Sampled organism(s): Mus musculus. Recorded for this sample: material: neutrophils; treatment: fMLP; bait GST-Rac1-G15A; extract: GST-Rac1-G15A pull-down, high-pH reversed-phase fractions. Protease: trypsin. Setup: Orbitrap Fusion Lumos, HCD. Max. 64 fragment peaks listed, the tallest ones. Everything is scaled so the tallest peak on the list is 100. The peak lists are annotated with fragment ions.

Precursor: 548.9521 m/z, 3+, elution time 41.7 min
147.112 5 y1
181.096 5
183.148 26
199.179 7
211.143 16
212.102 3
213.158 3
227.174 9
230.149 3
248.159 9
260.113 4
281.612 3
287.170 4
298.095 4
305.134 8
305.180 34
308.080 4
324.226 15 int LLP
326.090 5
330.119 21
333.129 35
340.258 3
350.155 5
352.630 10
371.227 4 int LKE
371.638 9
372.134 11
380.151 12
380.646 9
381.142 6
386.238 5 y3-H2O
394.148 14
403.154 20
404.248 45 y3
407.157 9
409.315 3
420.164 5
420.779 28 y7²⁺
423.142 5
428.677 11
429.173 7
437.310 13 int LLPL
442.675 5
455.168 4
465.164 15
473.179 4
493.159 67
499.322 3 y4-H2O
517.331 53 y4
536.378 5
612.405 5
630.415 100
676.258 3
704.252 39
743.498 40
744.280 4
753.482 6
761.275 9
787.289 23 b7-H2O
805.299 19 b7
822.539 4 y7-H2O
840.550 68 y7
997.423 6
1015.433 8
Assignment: DEETGLC(+57.02)LLPLKEK
Reliability: more likely than not
Lower-ranked matches: DEETGLC(+57.02)LPLLKEK, less likely
Precursor neutral mass: 1643.834 Da